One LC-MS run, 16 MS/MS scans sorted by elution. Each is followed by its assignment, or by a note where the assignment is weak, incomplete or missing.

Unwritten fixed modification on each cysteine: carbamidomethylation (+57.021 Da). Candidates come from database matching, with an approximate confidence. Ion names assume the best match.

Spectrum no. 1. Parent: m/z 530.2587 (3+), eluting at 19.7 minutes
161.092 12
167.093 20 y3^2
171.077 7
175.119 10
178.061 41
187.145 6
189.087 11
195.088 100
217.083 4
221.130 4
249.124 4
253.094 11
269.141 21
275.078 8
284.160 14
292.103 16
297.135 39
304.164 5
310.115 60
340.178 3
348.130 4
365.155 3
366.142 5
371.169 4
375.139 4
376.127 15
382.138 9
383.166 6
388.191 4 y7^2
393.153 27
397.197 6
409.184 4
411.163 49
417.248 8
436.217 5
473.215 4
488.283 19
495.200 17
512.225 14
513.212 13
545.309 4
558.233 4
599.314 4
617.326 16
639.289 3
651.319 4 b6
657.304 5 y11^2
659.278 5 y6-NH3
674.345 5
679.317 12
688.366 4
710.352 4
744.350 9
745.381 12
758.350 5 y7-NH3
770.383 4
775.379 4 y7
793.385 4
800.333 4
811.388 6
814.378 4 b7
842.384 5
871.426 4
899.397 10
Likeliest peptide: GFAFVEYVEVDDAK (80%)
Observed mass: 1587.754 Da

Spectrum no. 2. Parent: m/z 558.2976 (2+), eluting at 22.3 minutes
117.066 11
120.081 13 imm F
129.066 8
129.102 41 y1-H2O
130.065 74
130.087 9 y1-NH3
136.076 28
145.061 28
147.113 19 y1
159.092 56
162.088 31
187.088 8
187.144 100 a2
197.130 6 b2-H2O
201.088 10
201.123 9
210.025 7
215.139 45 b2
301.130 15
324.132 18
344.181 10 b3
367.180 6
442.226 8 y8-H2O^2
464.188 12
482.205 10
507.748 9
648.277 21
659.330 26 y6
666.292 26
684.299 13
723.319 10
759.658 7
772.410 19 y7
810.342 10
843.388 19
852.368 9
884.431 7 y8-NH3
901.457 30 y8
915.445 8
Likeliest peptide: TLEIGGNHFK (90%)
Molecular formula: C50H78N14O15 | Precursor mass error: +3.2 ppm | Observed mass: 1114.581 Da

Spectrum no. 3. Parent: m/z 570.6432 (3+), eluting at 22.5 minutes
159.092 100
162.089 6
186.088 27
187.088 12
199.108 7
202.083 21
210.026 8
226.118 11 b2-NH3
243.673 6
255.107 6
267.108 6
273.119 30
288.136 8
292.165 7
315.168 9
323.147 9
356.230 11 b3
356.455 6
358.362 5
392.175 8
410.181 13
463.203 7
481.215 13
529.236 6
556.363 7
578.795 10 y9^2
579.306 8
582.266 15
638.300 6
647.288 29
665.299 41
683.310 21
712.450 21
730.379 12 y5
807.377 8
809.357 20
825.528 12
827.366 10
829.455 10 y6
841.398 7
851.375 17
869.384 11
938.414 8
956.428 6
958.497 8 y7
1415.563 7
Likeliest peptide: NKLPTPTEVYEYKK (90%)
Molecular formula: C79H124N18O24 | Precursor mass error: +2.4 ppm | Observed mass: 1708.908 Da

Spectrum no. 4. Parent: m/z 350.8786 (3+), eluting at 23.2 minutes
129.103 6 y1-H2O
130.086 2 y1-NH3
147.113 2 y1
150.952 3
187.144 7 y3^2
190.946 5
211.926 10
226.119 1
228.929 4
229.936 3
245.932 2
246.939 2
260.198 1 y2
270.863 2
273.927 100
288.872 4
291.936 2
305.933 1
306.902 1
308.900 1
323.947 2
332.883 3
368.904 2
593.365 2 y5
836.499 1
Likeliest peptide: TLDKYGLIK (90%)
Molecular formula: C49H83N11O14 | Precursor mass error: +1.8 ppm | Observed mass: 1049.614 Da

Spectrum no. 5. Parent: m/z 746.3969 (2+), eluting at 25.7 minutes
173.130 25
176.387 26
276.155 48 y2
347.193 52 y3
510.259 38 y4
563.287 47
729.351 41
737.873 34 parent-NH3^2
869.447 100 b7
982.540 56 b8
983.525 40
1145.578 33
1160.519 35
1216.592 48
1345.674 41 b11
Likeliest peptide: RLDNELQLYAEK (90%)
Molecular formula: C65H106N18O22 | Precursor mass error: +4.2 ppm | Observed mass: 1490.779 Da

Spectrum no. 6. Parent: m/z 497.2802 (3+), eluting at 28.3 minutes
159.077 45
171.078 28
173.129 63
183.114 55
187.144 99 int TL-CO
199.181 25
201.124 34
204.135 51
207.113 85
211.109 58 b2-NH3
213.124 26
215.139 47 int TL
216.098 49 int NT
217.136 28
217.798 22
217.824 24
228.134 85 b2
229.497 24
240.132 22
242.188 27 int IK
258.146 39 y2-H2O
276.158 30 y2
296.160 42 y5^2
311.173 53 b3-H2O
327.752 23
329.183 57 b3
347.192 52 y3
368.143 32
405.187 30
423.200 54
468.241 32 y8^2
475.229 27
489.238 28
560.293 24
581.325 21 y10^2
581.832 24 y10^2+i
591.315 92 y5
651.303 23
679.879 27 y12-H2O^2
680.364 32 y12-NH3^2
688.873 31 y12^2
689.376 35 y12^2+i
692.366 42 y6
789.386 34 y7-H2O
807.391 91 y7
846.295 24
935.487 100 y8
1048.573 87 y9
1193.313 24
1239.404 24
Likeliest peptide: LNTLIKDTPFAEK (99%)
Molecular formula: C68H112N16O21 | Precursor mass error: -0.0 ppm | Observed mass: 1488.819 Da

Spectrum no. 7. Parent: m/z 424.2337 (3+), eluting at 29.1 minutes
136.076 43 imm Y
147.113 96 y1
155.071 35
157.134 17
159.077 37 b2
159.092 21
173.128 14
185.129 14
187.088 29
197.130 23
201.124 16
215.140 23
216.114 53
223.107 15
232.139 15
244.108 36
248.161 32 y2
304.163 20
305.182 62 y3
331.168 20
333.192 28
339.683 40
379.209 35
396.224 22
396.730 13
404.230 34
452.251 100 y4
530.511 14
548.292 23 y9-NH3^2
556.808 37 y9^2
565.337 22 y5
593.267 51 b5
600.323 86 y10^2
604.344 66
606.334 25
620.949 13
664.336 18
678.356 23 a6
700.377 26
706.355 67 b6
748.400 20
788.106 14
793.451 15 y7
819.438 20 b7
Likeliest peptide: ASYRDLLFGTK (99%)
Molecular formula: C58H91N15O17 | Precursor mass error: +5.9 ppm | Observed mass: 1269.679 Da

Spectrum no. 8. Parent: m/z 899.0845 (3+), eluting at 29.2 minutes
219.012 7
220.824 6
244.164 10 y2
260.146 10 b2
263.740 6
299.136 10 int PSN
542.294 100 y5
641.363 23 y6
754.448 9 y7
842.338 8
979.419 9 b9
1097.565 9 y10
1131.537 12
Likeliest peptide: MKPTDGSFDSFNDGVDNNLVPSNPK (90%)
Molecular formula: C115H175N31O42S | Precursor mass error: +3.2 ppm | Observed mass: 2694.232 Da

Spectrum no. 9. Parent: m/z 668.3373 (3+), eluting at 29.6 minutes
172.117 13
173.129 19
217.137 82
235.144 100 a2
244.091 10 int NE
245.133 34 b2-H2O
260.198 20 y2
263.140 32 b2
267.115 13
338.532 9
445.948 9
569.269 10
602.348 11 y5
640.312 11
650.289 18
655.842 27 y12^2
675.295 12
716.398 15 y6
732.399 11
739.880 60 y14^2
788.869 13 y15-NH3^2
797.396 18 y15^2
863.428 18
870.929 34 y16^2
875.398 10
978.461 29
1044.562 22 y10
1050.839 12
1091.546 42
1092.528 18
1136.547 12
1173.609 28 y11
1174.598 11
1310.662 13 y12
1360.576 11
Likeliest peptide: VYFDPAHESGAINVNEIK (99%)
Molecular formula: C90H135N23O29 | Precursor mass error: +5.2 ppm | Observed mass: 2001.990 Da

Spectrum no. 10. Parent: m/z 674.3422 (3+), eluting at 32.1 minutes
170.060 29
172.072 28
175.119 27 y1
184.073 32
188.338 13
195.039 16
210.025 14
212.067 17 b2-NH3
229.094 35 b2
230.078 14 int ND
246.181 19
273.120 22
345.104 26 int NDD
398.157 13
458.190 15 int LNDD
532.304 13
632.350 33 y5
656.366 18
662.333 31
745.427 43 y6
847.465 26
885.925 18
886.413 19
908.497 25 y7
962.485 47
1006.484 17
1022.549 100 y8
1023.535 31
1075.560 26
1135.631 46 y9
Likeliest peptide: NNSLNDDIINYINNTKR (90%)
Molecular formula: C84H137N27O31 | Precursor mass error: +3.7 ppm | Observed mass: 2020.005 Da

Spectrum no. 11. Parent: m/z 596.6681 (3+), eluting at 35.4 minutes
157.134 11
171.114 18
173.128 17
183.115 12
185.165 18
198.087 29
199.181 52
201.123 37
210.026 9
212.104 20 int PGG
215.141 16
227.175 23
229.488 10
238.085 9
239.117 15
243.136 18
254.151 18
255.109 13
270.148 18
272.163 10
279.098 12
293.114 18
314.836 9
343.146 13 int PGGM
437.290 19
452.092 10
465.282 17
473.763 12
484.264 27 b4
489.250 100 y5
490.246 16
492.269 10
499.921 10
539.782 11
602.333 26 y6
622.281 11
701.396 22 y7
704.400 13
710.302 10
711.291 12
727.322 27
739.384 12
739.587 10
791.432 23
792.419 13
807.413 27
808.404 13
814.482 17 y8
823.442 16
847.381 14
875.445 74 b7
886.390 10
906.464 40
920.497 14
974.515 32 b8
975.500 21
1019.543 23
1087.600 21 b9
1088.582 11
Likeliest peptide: VRNNIYDVLVIPGGMK (90%)
Molecular formula: C80H134N22O22S | Precursor mass error: +3.4 ppm | Observed mass: 1786.982 Da

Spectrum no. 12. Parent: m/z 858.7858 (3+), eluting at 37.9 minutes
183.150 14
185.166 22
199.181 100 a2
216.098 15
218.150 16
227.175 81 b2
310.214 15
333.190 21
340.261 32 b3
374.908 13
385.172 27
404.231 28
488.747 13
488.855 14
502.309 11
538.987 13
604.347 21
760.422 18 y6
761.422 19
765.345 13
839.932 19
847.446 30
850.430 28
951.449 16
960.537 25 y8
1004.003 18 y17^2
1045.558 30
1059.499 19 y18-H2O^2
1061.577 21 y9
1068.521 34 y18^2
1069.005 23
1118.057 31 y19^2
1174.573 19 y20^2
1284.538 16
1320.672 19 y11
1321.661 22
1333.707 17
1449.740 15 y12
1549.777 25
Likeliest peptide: ILLVENDTLNECVTSIIEKNEK (90%)
Molecular formula: C110H188N28O40S | Precursor mass error: +3.8 ppm | Observed mass: 2573.336 Da

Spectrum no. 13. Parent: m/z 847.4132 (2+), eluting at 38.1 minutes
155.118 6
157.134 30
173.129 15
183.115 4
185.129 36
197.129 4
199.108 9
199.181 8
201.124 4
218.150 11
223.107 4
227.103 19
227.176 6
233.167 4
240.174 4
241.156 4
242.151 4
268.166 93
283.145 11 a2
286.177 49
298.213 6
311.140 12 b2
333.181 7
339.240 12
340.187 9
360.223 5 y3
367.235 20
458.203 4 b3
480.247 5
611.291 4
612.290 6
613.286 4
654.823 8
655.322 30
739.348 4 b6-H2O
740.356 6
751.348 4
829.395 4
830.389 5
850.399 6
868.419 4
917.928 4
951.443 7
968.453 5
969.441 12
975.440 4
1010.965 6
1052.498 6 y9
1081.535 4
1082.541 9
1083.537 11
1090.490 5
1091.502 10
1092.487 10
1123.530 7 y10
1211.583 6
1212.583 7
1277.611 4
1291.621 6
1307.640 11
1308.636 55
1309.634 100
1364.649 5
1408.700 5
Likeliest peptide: YFFIADDDTFVNVK (90%)
Molecular formula: C81H112N16O24 | Precursor mass error: +4.9 ppm | Observed mass: 1692.812 Da

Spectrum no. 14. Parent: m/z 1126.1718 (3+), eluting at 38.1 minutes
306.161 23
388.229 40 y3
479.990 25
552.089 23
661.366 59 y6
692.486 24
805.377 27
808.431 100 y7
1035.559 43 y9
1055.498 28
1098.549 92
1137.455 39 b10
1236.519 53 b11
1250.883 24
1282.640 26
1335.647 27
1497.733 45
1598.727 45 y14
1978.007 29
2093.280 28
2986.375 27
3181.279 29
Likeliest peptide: TNGKEDDTFEVYSEYTTDDMNIFSSVNVR (90%)
Molecular formula: C144H214N36O56S | Precursor mass error: +6.2 ppm | Observed mass: 3375.494 Da

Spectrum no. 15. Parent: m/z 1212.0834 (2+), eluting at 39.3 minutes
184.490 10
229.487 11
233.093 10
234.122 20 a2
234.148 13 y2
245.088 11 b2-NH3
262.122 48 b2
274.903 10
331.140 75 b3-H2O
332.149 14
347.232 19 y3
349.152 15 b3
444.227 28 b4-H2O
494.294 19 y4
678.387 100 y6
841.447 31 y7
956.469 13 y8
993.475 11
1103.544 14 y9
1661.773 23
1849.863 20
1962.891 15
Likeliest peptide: NFSILSTSNNQNFDYPSFLSK (90%)
Molecular formula: C109H159N27O36 | Precursor mass error: +3.4 ppm | Observed mass: 2422.152 Da

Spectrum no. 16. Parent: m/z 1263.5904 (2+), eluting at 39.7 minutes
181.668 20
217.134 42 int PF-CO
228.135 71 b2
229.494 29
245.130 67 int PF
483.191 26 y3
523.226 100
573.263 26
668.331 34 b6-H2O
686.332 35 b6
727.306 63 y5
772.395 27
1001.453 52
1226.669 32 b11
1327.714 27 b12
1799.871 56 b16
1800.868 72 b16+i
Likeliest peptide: VQEDLTIADKITNENDPFYDW (90%)
Molecular formula: C113H164N26O40 | Precursor mass error: +2.5 ppm | Observed mass: 2525.166 Da

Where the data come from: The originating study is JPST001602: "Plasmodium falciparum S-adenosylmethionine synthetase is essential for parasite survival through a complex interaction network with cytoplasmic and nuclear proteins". Sample conditions: organism: Plasmodium falciparum; strain: NF54; extract: streptavidin pull-down of biotinylated proteins; method: nanoLC-MS/MS Orbitrap Exploris 480 DDA positive mode. Cleaved with trypsin. Fragmented using HCD.